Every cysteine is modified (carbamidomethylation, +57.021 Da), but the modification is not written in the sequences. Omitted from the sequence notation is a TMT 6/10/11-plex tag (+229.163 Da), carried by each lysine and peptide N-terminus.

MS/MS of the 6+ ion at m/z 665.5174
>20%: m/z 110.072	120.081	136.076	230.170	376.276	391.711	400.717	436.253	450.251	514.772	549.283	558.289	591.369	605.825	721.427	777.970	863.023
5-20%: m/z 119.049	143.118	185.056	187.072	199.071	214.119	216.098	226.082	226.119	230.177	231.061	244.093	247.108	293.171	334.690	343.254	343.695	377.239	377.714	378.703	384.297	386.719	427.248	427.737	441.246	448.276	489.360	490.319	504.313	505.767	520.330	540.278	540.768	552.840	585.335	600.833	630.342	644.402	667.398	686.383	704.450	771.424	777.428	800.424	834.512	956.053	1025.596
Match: FAHTNVESLVNEYDDNGEGIILFRPSHLTNK
Confidence: confident
Chemical formula: C172[13C]8H277N45[15N]2O55
Calculated mass: 3987.0532 Da
Matched intensity: 81%
Bond coverage: 18 of 30
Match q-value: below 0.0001
Species: Homo sapiens
Ions assigned:
376.276 → y1
490.319 → y2
591.369 → y3
704.450 → y4
1025.596 → y7
721.427 → y10^2
777.970 → y11^2
834.512 → y12^2
863.023 → y13^2
956.053 → y15^2
377.239 → b1
448.276 → b2
585.335 → b3
293.171 → b3^2
686.383 → b4
343.695 → b4^2
800.424 → b5
400.717 → b5^2
450.251 → b6^2
514.772 → b7^2
558.289 → b8^2
334.690 → b4-H2O^2
391.711 → b5-H2O^2
441.246 → b6-H2O^2
505.767 → b7-H2O^2
549.283 → b8-H2O^2
605.825 → b9-H2O^2
187.072 → internal GE
214.119 → internal NV
216.098 → internal TN
226.082 → internal NE-H2O
231.061 → internal DD
244.093 → internal NE
110.072 → H immonium
120.081 → F immonium
136.076 → Y immonium
230.170 → cleaved tag

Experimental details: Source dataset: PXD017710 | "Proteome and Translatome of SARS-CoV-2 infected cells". Species sampled: Homo sapiens. Conditions of this sample: run type: fraction series; material: cells; fraction: 7. enzyme=trypsin. Run on Q Exactive HF, fragmented with HCD.